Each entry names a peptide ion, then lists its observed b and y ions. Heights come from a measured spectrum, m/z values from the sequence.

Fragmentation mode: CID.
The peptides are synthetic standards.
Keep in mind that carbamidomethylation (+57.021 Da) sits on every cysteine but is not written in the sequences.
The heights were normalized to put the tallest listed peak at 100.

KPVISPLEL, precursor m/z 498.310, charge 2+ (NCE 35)
  m/z 226.155: 4 <b2>
  m/z 261.145: 14 <y2>
  m/z 311.700: 5 <b6²⁺>
  m/z 325.223: 6 <b3>
  m/z 374.229: 2 <y3>
  m/z 432.763: 100 <b8²⁺>
  m/z 438.307: 60 <b4>
  m/z 471.281: 19 <y4>
  m/z 525.340: 30 <b5>
  m/z 558.313: 43 <y5>
  m/z 622.392: 4 <b6>
  m/z 671.397: 3 <y6>
  m/z 735.476: 75 <b7>
  m/z 770.466: 2 <y7>
  m/z 864.519: 99 <b8>

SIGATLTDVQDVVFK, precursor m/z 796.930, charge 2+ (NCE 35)
  m/z 258.145: 2 <b3>
  m/z 294.181: 10 <y2>
  m/z 329.182: 4 <b4>
  m/z 393.250: 18 <y3>
  m/z 430.230: 3 <b5>
  m/z 492.318: 6 <y4>
  m/z 525.777: 15 <y9²⁺>
  m/z 543.314: 6 <b6>
  m/z 582.319: 2 <y10²⁺>
  m/z 607.345: 14 <y5>
  m/z 632.843: 2 <y11²⁺>
  m/z 644.361: 5 <b7>
  m/z 668.361: 2 <y12²⁺>
  m/z 696.872: 13 <y13²⁺>
  m/z 735.404: 23 <y6>
  m/z 753.414: 1 <y14²⁺>
  m/z 759.388: 7 <b8>
  m/z 834.472: 16 <y7>
  m/z 858.457: 5 <b9>
  m/z 949.499: 48 <y8>
  m/z 986.515: 4 <b10>
  m/z 1050.547: 100 <y9>
  m/z 1101.542: 5 <b11>
  m/z 1163.631: 36 <y10>
  m/z 1200.611: 11 <b12>
  m/z 1264.678: 37 <y11>
  m/z 1299.679: 9 <b13>
  m/z 1335.715: 2 <y12>
  m/z 1392.737: 12 <y13>
  m/z 1446.747: 4 <b14>

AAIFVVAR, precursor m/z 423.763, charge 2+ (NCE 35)
  m/z 143.081: 5 <b2>
  m/z 175.119: 5 <y1>
  m/z 246.156: 14 <y2>
  m/z 256.166: 30 <b3>
  m/z 296.184: 1 <y5²⁺>
  m/z 345.224: 32 <y3>
  m/z 352.726: 85 <y6²⁺>
  m/z 388.245: 1 <y7²⁺>
  m/z 403.234: 23 <b4>
  m/z 444.293: 44 <y4>
  m/z 502.302: 27 <b5>
  m/z 591.361: 100 <y5>
  m/z 601.371: 12 <b6>
  m/z 672.408: 6 <b7>
  m/z 704.445: 29 <y6>

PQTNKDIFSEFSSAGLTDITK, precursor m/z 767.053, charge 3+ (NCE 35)
  m/z 226.119: 1 <b2>
  m/z 248.160: 4 <y2>
  m/z 327.166: 2 <b3>
  m/z 361.245: 3 <y3>
  m/z 374.216: 1 <y7²⁺>
  m/z 441.209: 3 <b4>
  m/z 453.251: 1 <y9²⁺>
  m/z 472.745: 2 <b8²⁺>
  m/z 476.271: 16 <y4>
  m/z 496.767: 2 <y10²⁺>
  m/z 516.261: 3 <b9²⁺>
  m/z 569.304: 3 <b5>
  m/z 570.301: 6 <y11²⁺>
  m/z 577.319: 26 <y5>
  m/z 580.783: 20 <b10²⁺>
  m/z 634.822: 2 <y12²⁺>
  m/z 654.317: 28 <b11²⁺>
  m/z 678.338: 3 <y13²⁺>
  m/z 684.331: 10 <b6>
  m/z 690.403: 18 <y6>
  m/z 697.833: 25 <b12²⁺>
  m/z 741.349: 16 <b13²⁺>
  m/z 747.425: 100 <y7>
  m/z 751.872: 10 <y14²⁺>
  m/z 776.868: 10 <b14²⁺>
  m/z 797.415: 8 <b7>
  m/z 805.378: 10 <b15²⁺>
  m/z 808.414: 2 <y15²⁺>
  m/z 818.462: 32 <y8>
  m/z 861.920: 19 <b16²⁺>
  m/z 905.494: 38 <y9>
  m/z 912.444: 22 <b17²⁺>
  m/z 929.975: 2 <y17²⁺>
  m/z 944.484: 11 <b8>
  m/z 969.958: 14 <b18²⁺>
  m/z 986.997: 5 <y18²⁺>
  m/z 992.526: 43 <y10>
  m/z 1026.500: 15 <b19²⁺>
  m/z 1031.516: 5 <b9>
  m/z 1037.521: 5 <y19²⁺>
  m/z 1077.023: 19 <b20²⁺>
  m/z 1101.550: 2 <y20²⁺>
  m/z 1139.594: 16 <y11>
  m/z 1160.558: 7 <b10>
  m/z 1268.637: 2 <y12>
  m/z 1307.627: 3 <b11>
  m/z 1355.669: 2 <y13>

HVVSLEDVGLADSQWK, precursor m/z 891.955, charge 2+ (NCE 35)
  m/z 333.192: 12 <y2>
  m/z 336.203: 9 <b3>
  m/z 423.235: 9 <b4>
  m/z 440.232: 12 <b8²⁺>
  m/z 452.730: 2 <y8²⁺>
  m/z 461.251: 5 <y3>
  m/z 468.743: 5 <b9²⁺>
  m/z 502.264: 5 <y9²⁺>
  m/z 525.285: 5 <b10²⁺>
  m/z 536.319: 21 <b5>
  m/z 548.283: 38 <y4>
  m/z 559.777: 9 <y10²⁺>
  m/z 560.803: 7 <b11²⁺>
  m/z 618.317: 3 <b12²⁺>
  m/z 624.299: 3 <y11²⁺>
  m/z 661.833: 9 <b13²⁺>
  m/z 663.310: 28 <y5>
  m/z 665.362: 28 <b6>
  m/z 724.357: 5 <y13²⁺>
  m/z 725.862: 48 <b14²⁺>
  m/z 734.347: 40 <y6>
  m/z 773.891: 9 <y14²⁺>
  m/z 780.389: 41 <b7>
  m/z 818.902: 19 <b15²⁺>
  m/z 823.425: 10 <y15²⁺>
  m/z 847.431: 53 <y7>
  m/z 879.457: 74 <b8>
  m/z 904.452: 74 <y8>
  m/z 936.479: 19 <b9>
  m/z 1003.521: 47 <y9>
  m/z 1049.563: 28 <b10>
  m/z 1118.548: 40 <y10>
  m/z 1120.600: 17 <b11>
  m/z 1235.627: 38 <b12>
  m/z 1247.590: 59 <y11>
  m/z 1322.659: 5 <b13>
  m/z 1360.674: 12 <y12>
  m/z 1447.706: 41 <y13>
  m/z 1450.717: 17 <b14>
  m/z 1546.775: 100 <y14>
  m/z 1636.797: 10 <b15>
  m/z 1645.843: 5 <y15>

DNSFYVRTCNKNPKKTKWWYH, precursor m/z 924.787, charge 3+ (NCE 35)
  m/z 319.140: 5 <y2>
  m/z 410.200: 6 <y5²⁺>
  m/z 505.219: 5 <y3>
  m/z 524.772: 1 <y7²⁺>
  m/z 588.819: 2 <y8²⁺>
  m/z 627.241: 1 <b5>
  m/z 629.269: 2 <b10²⁺>
  m/z 637.346: 10 <y9²⁺>
  m/z 691.299: 8 <y4>
  m/z 693.317: 3 <b11²⁺>
  m/z 694.367: 6 <y10²⁺>
  m/z 726.309: 1 <b6>
  m/z 750.338: 22 <b12²⁺>
  m/z 758.415: 3 <y11²⁺>
  m/z 798.865: 4 <b13²⁺>
  m/z 815.436: 4 <y12²⁺>
  m/z 819.394: 11 <y5>
  m/z 862.912: 10 <b14²⁺>
  m/z 882.410: 7 <b7>
  m/z 895.451: 23 <y13²⁺>
  m/z 945.975: 1 <y14²⁺>
  m/z 977.484: 4 <b16²⁺>
  m/z 1024.026: 4 <y15²⁺>
  m/z 1041.531: 16 <b17²⁺>
  m/z 1048.536: 13 <y7>
  m/z 1073.560: 5 <y16²⁺>
  m/z 1134.571: 15 <b18²⁺>
  m/z 1143.489: 4 <b9>
  m/z 1155.092: 5 <y17²⁺>
  m/z 1176.631: 2 <y8>
  m/z 1227.610: 31 <b19²⁺>
  m/z 1228.626: 21 <y18²⁺>
  m/z 1257.532: 6 <b10>
  m/z 1272.142: 4 <y19²⁺>
  m/z 1273.684: 20 <y9>
  m/z 1309.142: 100 <b20²⁺>
  m/z 1385.627: 12 <b11>
  m/z 1387.727: 6 <y10>
  m/z 1499.670: 11 <b12>

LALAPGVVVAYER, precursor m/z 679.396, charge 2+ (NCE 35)
  m/z 298.213: 10 <b3>
  m/z 369.250: 17 <b4>
  m/z 466.302: 1 <b5>
  m/z 467.225: 5 <y3>
  m/z 495.274: 24 <y9²⁺>
  m/z 523.324: 1 <b6>
  m/z 530.793: 7 <y10²⁺>
  m/z 538.262: 4 <y4>
  m/z 587.335: 5 <y11²⁺>
  m/z 622.392: 7 <b7>
  m/z 637.330: 5 <y5>
  m/z 721.461: 2 <b8>
  m/z 736.399: 8 <y6>
  m/z 820.529: 3 <b9>
  m/z 835.467: 1 <y7>
  m/z 891.566: 3 <b10>
  m/z 892.489: 5 <y8>
  m/z 989.541: 100 <y9>
  m/z 1054.630: 1 <b11>
  m/z 1060.579: 7 <y10>
  m/z 1173.663: 3 <y11>
  m/z 1183.672: 2 <b12>

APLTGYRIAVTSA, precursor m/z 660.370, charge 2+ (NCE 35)
  m/z 278.135: 19 <y3>
  m/z 282.181: 4 <b3>
  m/z 359.216: 4 <y7²⁺>
  m/z 377.203: 11 <y4>
  m/z 383.229: 7 <b4>
  m/z 436.753: 4 <b8²⁺>
  m/z 440.250: 5 <b5>
  m/z 448.240: 4 <y5>
  m/z 472.272: 9 <b9²⁺>
  m/z 521.806: 29 <b10²⁺>
  m/z 561.324: 5 <y6>
  m/z 572.330: 56 <b11²⁺>
  m/z 576.325: 5 <y11²⁺>
  m/z 603.314: 6 <b6>
  m/z 615.846: 33 <b12²⁺>
  m/z 624.851: 22 <y12²⁺>
  m/z 717.425: 11 <y7>
  m/z 759.415: 11 <b7>
  m/z 872.499: 18 <b8>
  m/z 880.489: 11 <y8>
  m/z 937.510: 33 <y9>
  m/z 943.536: 60 <b9>
  m/z 1038.558: 31 <y10>
  m/z 1042.604: 100 <b10>
  m/z 1143.652: 21 <b11>
  m/z 1151.642: 11 <y11>

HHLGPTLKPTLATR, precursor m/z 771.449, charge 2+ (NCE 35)
  m/z 275.125: 37 <b2>
  m/z 276.167: 14 <y2>
  m/z 347.204: 7 <y3>
  m/z 378.711: 14 <b7²⁺>
  m/z 388.209: 12 <b3>
  m/z 442.759: 3 <b8²⁺>
  m/z 445.231: 7 <b4>
  m/z 460.288: 2 <y4>
  m/z 491.285: 3 <b9²⁺>
  m/z 500.811: 5 <y9²⁺>
  m/z 542.283: 10 <b5>
  m/z 549.338: 5 <y10²⁺>
  m/z 561.336: 3 <y5>
  m/z 577.848: 12 <y11²⁺>
  m/z 598.351: 22 <b11²⁺>
  m/z 634.390: 42 <y12²⁺>
  m/z 643.331: 34 <b6>
  m/z 658.388: 22 <y6>
  m/z 684.393: 22 <b13²⁺>
  m/z 702.920: 100 <y13²⁺>
  m/z 756.415: 12 <b7>
  m/z 786.483: 14 <y7>
  m/z 884.510: 14 <b8>
  m/z 899.567: 31 <y8>
  m/z 981.563: 2 <b9>
  m/z 1000.615: 7 <y9>
  m/z 1097.668: 27 <y10>
  m/z 1154.689: 86 <y11>
  m/z 1195.695: 3 <b11>
  m/z 1266.732: 7 <b12>
  m/z 1267.773: 100 <y12>
  m/z 1367.779: 5 <b13>